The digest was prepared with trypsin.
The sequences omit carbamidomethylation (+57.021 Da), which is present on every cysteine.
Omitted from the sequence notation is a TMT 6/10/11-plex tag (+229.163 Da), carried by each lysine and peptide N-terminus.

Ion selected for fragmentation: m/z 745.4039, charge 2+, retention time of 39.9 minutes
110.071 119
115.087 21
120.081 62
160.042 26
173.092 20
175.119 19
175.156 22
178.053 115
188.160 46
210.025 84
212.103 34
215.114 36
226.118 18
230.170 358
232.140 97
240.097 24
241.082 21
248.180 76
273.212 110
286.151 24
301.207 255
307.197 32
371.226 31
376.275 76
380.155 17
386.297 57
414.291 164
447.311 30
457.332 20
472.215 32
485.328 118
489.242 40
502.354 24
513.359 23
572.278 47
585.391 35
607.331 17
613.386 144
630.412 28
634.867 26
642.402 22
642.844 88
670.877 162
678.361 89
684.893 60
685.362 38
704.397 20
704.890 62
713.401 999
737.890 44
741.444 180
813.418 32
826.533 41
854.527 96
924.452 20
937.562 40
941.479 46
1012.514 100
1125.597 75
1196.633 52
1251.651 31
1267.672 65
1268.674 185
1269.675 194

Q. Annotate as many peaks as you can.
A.
- precursor-CH4SO++, 713.401
- cleaved tag, 230.170
- b1, 301.207
- b5, 741.444
- b2, 414.291
- b4, 613.386
- b3, 485.328
- a1, 273.212
- y9-CH4SO, 1012.514
- y2, 232.140
- b6, 854.527
- y10-CH4SO, 1125.597
- a2, 386.297
- y5-CH4SO, 572.278
- y8-CH4SO, 941.479
- a6, 826.533
- b7-CH4SO, 937.562
- y4, 489.242
- y6-CH4SO, 685.362
- y2-NH3, 215.114
- a4, 585.391
- y4-NH3, 472.215
- y7-CH4SO, 813.418
- a3, 457.332

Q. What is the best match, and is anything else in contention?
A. ALAQQLM(ox)QERG
Assignment confidence: 99%
Alternative assignments: n/a

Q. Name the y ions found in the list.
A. y2 and y4.

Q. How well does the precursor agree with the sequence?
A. Calculated m/z 745.4034 implies an error of +0.7 ppm.

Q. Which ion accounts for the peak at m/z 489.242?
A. For m/z 489.242, the assignment is y4: the last 4 residues (QERG), charge 1+.